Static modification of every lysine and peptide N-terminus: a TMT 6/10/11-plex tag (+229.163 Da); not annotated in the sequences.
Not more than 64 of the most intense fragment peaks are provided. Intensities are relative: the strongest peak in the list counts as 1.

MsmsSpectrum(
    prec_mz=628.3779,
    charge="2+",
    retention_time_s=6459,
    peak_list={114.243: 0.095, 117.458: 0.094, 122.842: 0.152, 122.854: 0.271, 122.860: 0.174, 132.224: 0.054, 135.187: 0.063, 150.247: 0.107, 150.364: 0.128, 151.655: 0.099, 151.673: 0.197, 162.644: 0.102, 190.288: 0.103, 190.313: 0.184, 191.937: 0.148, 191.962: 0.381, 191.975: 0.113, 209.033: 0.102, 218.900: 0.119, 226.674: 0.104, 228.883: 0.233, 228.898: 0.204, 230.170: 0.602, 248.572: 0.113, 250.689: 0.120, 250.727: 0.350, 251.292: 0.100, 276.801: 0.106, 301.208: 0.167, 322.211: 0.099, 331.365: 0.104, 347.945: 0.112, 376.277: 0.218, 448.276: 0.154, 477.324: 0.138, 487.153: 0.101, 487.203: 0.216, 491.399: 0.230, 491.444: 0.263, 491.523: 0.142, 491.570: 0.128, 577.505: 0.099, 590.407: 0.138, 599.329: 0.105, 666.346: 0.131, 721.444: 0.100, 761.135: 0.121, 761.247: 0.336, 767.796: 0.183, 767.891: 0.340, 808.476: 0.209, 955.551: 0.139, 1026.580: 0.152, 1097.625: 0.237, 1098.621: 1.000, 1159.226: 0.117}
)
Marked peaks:
mz,ion
230.170,cleaved tag
301.208,b1
376.277,y1
448.276,b2
477.324,y2
590.407,y3
666.346,b4
721.444,y4
808.476,y5
955.551,y6
Match: AFSMLTK (prob. 0.90)
PTMs: only the fixed ones; Molecular formula: C52[13C]8H100N10[15N]2O14S; Precursor mass error: +0.1 ppm; Matched intensity: 20%; Residues the ladder does not order: none

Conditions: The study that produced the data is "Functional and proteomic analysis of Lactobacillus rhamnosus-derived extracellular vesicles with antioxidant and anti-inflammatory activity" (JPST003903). The sample under study is from Lacticaseibacillus rhamnosus. Sample details: strain: BS-Pro-8 (KCTC 15876BP); material: bacterial vesicles (extracellular vesicles and cell-derived vesicles, pooled); method: TMT 6-plex, nano-LC C18, Orbitrap Exploris 480; tmt channels: extracellular vesicles and cell-derived vesicles. Peptides were generated by digestion with trypsin. MS2 fragmentation method: HCD.